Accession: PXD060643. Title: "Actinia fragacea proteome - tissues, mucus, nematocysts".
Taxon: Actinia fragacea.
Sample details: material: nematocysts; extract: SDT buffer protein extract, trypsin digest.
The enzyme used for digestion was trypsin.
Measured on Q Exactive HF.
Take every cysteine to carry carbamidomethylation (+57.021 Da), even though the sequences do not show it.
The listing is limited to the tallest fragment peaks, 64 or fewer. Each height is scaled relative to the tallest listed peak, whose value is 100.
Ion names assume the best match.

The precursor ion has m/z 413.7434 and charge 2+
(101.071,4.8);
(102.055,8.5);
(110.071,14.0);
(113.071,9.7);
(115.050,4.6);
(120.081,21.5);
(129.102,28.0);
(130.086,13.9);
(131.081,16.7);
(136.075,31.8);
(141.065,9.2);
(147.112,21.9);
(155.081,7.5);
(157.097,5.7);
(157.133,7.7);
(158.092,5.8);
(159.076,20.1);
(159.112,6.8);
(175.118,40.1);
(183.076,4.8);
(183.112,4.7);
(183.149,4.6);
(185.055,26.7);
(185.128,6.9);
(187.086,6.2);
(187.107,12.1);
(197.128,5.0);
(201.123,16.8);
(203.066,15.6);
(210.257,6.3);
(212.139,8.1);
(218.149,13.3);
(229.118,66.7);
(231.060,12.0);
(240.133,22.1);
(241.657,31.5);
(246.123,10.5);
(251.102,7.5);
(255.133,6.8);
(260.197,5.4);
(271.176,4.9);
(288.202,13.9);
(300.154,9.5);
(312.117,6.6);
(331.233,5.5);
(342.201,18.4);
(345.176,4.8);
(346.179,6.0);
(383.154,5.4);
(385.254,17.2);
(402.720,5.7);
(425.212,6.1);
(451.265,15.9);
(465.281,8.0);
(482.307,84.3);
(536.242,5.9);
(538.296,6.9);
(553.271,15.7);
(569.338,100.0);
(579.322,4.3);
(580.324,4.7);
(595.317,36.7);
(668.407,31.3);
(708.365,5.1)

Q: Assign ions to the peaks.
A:
- 131.081: a2
- 141.065: b2-H2O
- 158.092: y1-NH3
- 159.076: b2
- 159.112: internal VS-CO
- 175.118: y1
- 183.112: internal TV-H2O
- 187.107: internal VS
- 201.123: internal TV
- 240.133: b3-H2O
- 241.657: y4++
- 271.176: y2-NH3
- 288.202: y2
- 345.176: b4
- 385.254: y3
- 465.281: y4-NH3
- 482.307: y4
- 569.338: y5
- 668.407: y6

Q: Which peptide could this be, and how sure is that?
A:
1. GTVSPPLR - 99%

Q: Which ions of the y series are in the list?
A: y1, y2, y3, y4, y5 and y6.

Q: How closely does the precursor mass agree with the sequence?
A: The deviation from the calculated m/z of 413.7427 is +1.7 ppm.

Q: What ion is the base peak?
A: The peak at m/z 569.338 is assigned to y5, which represents the last 5 residues (SPPLR), charge 1+.

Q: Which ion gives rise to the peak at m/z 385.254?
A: Ion: y3. m/z: 385.254. Corresponds to the last 3 residues (PLR), charge 1+.